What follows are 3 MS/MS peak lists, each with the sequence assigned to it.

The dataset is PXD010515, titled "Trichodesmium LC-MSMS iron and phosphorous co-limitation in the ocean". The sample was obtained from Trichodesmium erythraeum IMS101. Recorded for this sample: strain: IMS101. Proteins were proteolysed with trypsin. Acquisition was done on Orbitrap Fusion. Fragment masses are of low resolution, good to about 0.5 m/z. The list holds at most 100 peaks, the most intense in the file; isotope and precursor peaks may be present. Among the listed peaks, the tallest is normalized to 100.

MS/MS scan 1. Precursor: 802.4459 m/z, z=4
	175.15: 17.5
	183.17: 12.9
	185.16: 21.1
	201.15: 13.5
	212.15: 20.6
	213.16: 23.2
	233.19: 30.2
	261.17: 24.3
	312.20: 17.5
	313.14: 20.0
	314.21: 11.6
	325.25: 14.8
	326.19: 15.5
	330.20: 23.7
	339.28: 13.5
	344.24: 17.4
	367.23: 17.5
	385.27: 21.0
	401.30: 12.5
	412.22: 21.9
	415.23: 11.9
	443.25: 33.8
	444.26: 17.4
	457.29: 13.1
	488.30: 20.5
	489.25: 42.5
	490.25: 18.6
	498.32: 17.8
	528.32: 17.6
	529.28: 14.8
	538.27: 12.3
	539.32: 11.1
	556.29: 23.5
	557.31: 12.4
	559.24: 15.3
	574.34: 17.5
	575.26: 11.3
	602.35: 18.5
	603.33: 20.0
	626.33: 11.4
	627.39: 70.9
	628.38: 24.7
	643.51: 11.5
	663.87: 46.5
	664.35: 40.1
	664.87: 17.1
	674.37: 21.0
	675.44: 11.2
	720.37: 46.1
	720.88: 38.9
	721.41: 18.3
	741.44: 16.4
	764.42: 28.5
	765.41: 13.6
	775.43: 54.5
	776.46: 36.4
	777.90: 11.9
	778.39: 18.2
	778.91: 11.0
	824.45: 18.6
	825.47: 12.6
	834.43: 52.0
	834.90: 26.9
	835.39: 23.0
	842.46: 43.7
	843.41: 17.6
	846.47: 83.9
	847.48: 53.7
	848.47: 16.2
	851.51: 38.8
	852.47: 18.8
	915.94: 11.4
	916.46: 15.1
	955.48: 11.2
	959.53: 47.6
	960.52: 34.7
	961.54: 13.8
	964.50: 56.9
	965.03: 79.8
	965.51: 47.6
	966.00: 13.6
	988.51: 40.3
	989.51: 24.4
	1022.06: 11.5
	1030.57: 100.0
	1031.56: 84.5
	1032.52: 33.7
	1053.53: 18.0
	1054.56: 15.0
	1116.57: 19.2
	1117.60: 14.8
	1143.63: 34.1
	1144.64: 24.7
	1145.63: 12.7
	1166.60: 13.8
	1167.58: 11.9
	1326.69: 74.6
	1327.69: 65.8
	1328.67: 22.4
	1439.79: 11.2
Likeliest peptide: VITAIQDTPNILPYLDLPLQHSHPEILR
Estimated confidence: 99%
Modified residues: none; Measured neutral mass: 3205.754 Da
Explained peaks: y11 at 1326.69 | y5 at 627.39 | y11 iso1 at 1327.69 | y16++ at 964.50 | y14++ at 834.43 | y11++ at 663.87 | y12++ at 720.37 | b8 at 842.46 | y8 at 988.51 | y7 at 851.51 | y6 at 764.42 | y5 iso1 at 628.38 | b2 at 213.16 | a2 at 185.16 | b4 at 385.27 | y9 at 1116.57 | y7 iso1 at 852.47 | b8-H2O at 824.45 | b10 at 1053.53 | b5 at 498.32 | b8 iso1 at 843.41 | b4-H2O at 367.23 | y1 at 175.15 | b7 at 741.44 | y15++ at 916.46 | b10 iso1 at 1054.56 | y9 iso1 at 1117.60 | b11 at 1166.60 | y6 iso1 at 765.41 | y3++ at 201.15 | y3 at 401.30 | y13++ at 777.90 | b11 iso1 at 1167.58 | b6 at 626.33 | y12 at 1439.79

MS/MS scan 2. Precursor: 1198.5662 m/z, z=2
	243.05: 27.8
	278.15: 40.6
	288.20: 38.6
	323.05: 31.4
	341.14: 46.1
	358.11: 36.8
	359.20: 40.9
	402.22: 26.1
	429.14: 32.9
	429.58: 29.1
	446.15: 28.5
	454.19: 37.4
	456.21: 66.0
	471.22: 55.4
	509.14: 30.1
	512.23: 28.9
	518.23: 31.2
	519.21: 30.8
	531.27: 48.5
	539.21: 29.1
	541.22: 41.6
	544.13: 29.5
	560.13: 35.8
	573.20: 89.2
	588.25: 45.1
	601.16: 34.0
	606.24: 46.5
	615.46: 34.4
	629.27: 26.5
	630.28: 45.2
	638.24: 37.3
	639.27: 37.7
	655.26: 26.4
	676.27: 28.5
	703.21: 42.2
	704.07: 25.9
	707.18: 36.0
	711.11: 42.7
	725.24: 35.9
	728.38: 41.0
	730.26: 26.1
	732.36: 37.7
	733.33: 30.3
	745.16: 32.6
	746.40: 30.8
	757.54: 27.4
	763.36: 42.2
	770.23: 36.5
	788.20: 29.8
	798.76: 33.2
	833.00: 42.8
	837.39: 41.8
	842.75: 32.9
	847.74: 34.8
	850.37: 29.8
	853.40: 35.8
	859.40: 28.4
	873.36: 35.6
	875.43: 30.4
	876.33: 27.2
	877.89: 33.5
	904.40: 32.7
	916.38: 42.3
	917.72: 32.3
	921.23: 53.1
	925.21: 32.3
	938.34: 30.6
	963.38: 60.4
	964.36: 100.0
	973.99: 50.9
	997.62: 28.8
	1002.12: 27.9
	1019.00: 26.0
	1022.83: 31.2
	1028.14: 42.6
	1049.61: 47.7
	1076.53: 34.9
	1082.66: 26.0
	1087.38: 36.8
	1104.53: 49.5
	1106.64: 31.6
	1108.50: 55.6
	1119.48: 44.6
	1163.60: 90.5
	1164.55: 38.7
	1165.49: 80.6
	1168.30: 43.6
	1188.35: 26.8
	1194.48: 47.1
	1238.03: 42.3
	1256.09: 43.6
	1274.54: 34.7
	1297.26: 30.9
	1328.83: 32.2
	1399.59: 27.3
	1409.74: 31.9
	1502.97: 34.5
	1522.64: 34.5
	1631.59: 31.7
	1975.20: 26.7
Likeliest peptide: FAADNGADIINMSLGGGGESQIMK
Estimated confidence: 90%
Modified residues: none; Measured neutral mass: 2395.118 Da
Explained peaks: y12 at 1163.60 | y10 at 963.38 | y5 at 606.24 | y2 at 278.15 | y12 iso1 at 1164.55 | y11 at 1076.53 | b9 or y17++ at 875.43 | b7-H2O at 629.27

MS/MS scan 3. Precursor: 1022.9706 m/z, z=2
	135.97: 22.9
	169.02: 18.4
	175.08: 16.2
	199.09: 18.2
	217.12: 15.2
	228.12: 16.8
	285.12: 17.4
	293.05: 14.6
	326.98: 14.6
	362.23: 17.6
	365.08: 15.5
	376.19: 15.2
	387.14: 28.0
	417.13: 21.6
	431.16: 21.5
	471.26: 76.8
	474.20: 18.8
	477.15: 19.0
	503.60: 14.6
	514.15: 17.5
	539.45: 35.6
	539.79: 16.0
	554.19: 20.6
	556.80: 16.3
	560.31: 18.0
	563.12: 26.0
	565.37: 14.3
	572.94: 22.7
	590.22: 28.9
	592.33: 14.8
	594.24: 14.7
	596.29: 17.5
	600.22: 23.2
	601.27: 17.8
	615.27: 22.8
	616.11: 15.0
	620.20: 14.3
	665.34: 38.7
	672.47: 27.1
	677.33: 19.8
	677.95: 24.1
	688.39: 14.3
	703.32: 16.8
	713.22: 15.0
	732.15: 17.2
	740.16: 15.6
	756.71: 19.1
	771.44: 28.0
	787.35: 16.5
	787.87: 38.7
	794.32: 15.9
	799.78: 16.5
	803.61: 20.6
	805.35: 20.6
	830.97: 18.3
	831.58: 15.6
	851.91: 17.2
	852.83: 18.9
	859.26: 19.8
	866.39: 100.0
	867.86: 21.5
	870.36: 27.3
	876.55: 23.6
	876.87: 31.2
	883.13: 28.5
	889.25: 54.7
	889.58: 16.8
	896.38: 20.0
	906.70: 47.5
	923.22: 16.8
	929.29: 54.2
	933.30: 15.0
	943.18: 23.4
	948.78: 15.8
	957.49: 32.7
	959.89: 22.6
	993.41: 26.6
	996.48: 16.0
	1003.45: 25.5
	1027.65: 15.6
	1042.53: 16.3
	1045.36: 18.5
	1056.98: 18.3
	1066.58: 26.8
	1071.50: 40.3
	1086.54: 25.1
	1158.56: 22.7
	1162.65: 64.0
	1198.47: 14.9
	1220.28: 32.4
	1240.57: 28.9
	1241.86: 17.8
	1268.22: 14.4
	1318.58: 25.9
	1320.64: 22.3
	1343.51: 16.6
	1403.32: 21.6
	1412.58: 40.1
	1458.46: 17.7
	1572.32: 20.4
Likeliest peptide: ESYDM[Oxidation]YGIIYEGHPNLK
Estimated confidence: 90%
Modified residues: oxidation on M5; Measured neutral mass: 2043.927 Da
Explained peaks: y4 at 471.26 | y6 at 665.34 | b13++ at 787.87 | y8 at 957.49 | y11 at 1240.57 | y5-H2O at 590.22 | imm(Y) at 135.97 | b6 at 805.35 | b4-H2O at 477.15 | b2-H2O at 199.09 | b3-H2O at 362.23 | b6-H2O at 787.35 | y7 at 794.32 | b2 at 217.12 | y10++ at 592.33